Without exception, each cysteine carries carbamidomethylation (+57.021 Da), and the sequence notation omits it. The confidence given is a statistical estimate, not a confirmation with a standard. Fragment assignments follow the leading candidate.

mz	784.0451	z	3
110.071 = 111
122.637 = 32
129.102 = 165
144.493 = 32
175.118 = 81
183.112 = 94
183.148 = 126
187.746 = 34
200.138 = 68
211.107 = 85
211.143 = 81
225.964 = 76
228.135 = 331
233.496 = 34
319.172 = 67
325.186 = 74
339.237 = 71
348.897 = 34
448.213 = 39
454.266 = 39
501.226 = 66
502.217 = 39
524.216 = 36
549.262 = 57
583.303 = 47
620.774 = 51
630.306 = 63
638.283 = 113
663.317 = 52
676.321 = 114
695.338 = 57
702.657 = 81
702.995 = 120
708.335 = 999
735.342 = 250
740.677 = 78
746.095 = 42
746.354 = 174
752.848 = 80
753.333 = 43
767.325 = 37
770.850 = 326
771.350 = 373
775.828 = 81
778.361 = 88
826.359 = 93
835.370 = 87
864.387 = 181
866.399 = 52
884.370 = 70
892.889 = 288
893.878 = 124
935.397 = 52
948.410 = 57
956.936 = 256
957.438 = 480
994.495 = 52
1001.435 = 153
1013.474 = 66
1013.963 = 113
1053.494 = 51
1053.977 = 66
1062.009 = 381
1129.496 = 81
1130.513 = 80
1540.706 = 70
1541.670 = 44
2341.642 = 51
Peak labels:
175.118	y1 +R
319.172	y3 +GS
448.213	y4 +E
549.262	y5 +T
735.342	y6 +W
864.387	y7 +E
1001.435	y8 +H
501.226	y8^2
1129.496	y9 +Q
1540.706	y12 +PWQ
770.850	y12^2
835.370	y13^2 +E
892.889	y14^2 +D
956.936	y15^2 +K
1013.474	y16^2 +L
1062.009	y17^2 +P
708.335	y17^3
746.354	y18^3 +N
228.135	b2 +LN
325.186	b3 +P
620.774	y10-NH3^2
826.359	y13-H2O^2
884.370	y14-NH3^2
948.410	y15-NH3^2
1053.494	y17-NH3^2
211.107	b2-NH3
200.138	a2
778.361	p-NH3^3
183.148	internal PL-CO
211.143	internal PL
339.237	internal PLK
454.266	internal PLKD
110.071	immonium H
771.350	y12^2 13C
957.438	y15^2 13C
Top hit: LNPLKDEPWQQHEWTEGSR (0.99)
Formula: C104H152N30O33
Calculated monoisotopic mass: 2349.1138 Da
Cleavages seen: 15 of 18
Precursor neutral mass: 2349.113 Da
Residues whose order the peaks leave open: P8-Q10, G17-S18

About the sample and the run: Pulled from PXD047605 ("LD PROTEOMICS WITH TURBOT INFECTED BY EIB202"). Species of origin: Scophthalmus maximus. Conditions of this sample: material: liver lipid droplets; time: 48 hours post-injection; treatment: PBS injection (control). Digested with trypsin. MS instrument: Q Exactive HF | fragmentation: HCD.